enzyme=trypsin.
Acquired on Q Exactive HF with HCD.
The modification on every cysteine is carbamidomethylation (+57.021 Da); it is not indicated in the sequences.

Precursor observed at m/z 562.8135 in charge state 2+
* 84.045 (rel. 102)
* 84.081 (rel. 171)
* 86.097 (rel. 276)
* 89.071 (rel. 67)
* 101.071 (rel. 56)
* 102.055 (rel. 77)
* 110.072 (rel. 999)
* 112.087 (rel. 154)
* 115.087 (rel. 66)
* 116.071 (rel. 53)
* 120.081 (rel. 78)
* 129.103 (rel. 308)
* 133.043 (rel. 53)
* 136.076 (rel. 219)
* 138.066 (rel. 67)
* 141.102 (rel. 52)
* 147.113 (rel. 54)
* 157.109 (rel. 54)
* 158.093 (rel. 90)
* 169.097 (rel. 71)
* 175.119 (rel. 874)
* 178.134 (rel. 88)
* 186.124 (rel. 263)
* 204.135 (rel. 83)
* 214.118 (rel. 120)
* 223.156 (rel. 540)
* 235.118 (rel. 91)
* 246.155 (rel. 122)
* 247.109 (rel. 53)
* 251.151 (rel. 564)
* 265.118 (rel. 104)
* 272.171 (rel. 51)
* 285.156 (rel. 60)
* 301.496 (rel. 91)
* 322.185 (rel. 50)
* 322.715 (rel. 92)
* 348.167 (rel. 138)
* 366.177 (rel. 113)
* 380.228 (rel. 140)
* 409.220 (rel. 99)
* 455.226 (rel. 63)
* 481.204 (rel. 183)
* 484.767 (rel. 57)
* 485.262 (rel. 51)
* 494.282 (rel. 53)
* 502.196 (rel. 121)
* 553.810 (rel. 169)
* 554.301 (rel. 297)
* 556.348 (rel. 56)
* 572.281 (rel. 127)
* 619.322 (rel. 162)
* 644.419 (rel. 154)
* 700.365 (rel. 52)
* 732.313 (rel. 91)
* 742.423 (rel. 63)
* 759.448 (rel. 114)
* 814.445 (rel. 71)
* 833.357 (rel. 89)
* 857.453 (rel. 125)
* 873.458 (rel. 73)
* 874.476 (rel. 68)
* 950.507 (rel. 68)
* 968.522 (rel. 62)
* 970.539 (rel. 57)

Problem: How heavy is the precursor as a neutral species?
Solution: 1123.612 Da, obtained as 2 × (m/z − 1.00728).

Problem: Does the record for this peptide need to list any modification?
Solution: None.

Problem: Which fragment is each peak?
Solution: {"immonium L/I": 86.097, "immonium H": 110.072, "immonium R-NH3": 112.087, "y1-H2O": 157.109, "y1-NH3": 158.093, "y1": 175.119, "a2": 223.156, "b2": 251.151, "y5^2": 322.715, "b3-H2O": 348.167, "b3": 366.177, "y6^2": 380.228, "b4": 481.204, "y8^2": 494.282, "prec-H2O^2": 553.810, "prec-NH3^2": 554.301, "y5": 644.419, "y6-NH3": 742.423, "y6": 759.448, "y7-NH3": 857.453, "y7": 874.476, "b8": 950.507, "y8-NH3": 970.539}

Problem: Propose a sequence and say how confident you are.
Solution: HLDDVLTRR
Match probability: 99%
Looks chimeric with: EYTCYYAR (2+, m/z 563.24): y2 246.155, y3 409.220, y4 572.281, y5 732.313, y6 833.357